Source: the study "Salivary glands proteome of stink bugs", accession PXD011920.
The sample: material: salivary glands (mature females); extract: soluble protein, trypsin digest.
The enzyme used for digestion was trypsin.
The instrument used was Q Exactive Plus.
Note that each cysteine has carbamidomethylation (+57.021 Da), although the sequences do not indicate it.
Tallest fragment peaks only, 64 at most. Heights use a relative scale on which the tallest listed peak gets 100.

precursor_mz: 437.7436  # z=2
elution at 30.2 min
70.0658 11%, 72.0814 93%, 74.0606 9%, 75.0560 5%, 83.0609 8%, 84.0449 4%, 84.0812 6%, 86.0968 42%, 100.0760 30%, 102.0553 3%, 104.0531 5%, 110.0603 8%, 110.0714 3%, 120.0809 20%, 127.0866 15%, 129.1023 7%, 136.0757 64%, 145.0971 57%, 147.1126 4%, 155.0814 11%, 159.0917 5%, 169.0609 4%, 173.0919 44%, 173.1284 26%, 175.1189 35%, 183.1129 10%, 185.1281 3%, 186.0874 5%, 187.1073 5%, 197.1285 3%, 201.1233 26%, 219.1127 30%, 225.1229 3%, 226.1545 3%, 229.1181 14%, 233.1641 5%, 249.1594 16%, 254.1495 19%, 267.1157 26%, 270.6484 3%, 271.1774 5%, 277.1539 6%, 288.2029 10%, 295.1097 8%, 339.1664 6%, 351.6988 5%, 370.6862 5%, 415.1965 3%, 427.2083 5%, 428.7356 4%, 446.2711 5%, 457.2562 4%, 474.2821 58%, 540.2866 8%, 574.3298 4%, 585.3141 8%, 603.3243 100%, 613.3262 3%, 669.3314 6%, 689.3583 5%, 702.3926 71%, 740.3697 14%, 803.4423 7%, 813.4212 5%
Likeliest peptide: ATVEWLR [99%]
Modifications: none | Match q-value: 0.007
Fragment assignments: {"y1": 175.1189, "y2": 288.2029, "y3": 474.2821, "y4": 603.3243, "y5": 702.3926, "y5(2+)": 351.6988, "y6": 803.4423, "b2": 173.0919, "y2-17": 271.1774, "y3-17": 457.2562, "y4-18": 585.3141, "b2-18": 155.0814, "b3-18": 254.1495, "a2": 145.0971, "parent-18(2+)": 428.7356, "internal TV-28": 173.1284, "internal TV-18": 183.1129, "internal TV": 201.1233, "internal VE": 229.1181, "internal VEW": 415.1965, "imm. V": 72.0814, "imm. T": 74.0606, "imm. E-18": 84.0449, "imm. L/I": 86.0968, "imm. E": 102.0553, "imm. W": 159.0917}